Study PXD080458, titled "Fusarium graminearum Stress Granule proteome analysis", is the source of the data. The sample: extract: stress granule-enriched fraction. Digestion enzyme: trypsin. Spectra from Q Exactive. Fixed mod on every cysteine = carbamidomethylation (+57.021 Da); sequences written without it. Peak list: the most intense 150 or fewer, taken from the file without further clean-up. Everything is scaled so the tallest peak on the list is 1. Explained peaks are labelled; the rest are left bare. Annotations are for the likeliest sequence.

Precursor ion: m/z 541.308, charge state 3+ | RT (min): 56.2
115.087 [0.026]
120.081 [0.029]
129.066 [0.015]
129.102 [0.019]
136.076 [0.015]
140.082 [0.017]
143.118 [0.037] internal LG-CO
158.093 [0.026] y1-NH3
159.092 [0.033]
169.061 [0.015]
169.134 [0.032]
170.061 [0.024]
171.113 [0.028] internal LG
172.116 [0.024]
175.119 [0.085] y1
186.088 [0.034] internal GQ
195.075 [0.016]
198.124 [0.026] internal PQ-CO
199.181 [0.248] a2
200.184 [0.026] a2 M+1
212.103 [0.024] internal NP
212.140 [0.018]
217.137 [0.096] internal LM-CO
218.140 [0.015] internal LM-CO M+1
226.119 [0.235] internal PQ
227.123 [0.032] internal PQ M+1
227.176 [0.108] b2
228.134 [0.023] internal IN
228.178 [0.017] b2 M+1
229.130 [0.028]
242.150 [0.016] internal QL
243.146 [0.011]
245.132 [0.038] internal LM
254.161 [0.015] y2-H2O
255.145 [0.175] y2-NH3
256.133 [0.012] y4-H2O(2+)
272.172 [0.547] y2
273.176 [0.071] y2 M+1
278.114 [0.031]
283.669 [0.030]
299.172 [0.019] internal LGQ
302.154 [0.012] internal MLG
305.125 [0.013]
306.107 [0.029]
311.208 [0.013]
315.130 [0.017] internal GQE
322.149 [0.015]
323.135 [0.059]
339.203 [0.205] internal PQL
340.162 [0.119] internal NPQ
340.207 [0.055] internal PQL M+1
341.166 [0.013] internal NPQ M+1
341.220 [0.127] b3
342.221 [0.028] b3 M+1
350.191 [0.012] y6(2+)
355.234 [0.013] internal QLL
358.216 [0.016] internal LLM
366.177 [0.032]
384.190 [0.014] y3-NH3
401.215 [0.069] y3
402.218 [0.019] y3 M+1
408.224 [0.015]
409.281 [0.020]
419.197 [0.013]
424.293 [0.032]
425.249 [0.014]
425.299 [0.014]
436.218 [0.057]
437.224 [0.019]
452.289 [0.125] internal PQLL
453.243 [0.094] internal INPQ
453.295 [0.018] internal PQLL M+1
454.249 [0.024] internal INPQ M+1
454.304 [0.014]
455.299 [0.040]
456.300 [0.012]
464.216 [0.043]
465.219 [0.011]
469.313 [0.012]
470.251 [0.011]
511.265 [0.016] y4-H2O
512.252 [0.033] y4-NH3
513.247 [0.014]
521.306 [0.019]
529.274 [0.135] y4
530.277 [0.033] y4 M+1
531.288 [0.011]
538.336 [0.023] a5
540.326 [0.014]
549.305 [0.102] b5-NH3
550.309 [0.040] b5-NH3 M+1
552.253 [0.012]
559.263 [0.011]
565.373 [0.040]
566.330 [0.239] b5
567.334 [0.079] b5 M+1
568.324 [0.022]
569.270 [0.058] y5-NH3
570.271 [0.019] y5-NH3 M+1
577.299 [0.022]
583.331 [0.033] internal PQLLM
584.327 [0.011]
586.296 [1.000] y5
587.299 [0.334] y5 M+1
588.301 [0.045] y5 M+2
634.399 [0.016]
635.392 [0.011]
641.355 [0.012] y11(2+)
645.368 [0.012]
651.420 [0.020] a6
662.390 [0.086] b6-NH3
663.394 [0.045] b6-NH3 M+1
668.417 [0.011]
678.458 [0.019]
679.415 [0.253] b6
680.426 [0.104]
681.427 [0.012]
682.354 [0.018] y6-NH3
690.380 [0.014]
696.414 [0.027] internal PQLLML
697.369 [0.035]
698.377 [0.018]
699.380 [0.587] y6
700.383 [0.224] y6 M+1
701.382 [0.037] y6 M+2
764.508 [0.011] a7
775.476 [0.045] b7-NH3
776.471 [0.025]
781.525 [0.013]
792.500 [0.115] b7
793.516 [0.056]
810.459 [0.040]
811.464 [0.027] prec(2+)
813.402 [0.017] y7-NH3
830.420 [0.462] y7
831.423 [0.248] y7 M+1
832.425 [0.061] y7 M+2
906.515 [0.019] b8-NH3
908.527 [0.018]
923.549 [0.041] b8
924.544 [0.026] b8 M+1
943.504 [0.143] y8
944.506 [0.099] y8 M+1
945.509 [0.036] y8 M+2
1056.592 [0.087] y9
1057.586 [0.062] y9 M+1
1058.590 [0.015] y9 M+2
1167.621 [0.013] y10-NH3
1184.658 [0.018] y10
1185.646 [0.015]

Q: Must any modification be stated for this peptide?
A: No, there is none to report.

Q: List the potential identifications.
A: LINPQLLMLGQEPR
Est. probability: 0.99
Could also be: none

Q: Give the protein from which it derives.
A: MPN domain-containing protein (FUG_LOCUS258136, A0A2H3HNF8, Gibberella zeae), residues 165 to 178.

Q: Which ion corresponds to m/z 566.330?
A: The identity of the m/z 566.330 peak is b5: the first 5 residues (LINPQ), charge 1+.